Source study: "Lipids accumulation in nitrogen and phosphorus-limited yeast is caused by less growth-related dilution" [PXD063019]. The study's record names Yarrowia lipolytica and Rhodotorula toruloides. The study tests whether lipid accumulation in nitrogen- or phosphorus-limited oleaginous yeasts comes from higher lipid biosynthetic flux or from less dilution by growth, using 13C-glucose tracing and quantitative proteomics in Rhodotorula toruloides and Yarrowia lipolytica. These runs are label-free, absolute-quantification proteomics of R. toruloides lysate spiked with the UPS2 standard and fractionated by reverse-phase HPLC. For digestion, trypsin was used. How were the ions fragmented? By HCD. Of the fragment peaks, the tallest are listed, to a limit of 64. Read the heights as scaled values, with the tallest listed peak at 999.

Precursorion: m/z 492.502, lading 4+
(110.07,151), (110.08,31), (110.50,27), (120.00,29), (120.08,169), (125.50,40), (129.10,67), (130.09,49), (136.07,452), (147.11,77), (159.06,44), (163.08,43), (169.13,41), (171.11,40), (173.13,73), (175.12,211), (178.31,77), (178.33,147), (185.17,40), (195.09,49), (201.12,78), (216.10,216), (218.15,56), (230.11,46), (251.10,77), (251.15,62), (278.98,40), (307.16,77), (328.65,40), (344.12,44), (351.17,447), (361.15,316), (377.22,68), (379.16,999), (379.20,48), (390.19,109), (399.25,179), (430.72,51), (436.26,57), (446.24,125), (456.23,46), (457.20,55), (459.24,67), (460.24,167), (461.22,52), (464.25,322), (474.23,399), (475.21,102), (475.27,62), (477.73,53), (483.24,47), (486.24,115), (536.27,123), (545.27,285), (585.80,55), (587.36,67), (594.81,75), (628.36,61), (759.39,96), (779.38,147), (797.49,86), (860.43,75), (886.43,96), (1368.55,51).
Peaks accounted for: 545.27 -> y(9)++, 175.12 -> y(1), 120.08 -> imm(F), 110.07 -> imm(H), 779.38 -> b(6), 536.27 -> y(9)-H2O++, 486.24 -> y(8)-NH3++, 390.19 -> b(6)++, 759.39 -> y(6), 594.81 -> y(10)++, 860.43 -> y(7), 585.80 -> y(10)-H2O++, 430.72 -> y(7)++
Possible sequences:
- LIHNWDVTQTFHTQAR | 0.90
Mods: none; Molecular formula: C88H131N27O25; Monoisotopic mass: 1965.9809 Da; Explained intensity: 22%; Backbone bonds with an ion: 5 of 15; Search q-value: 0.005; Neutral mass: 1965.979 Da; Residues whose order the peaks leave open: L1-D6, T8-Q9, F11-A15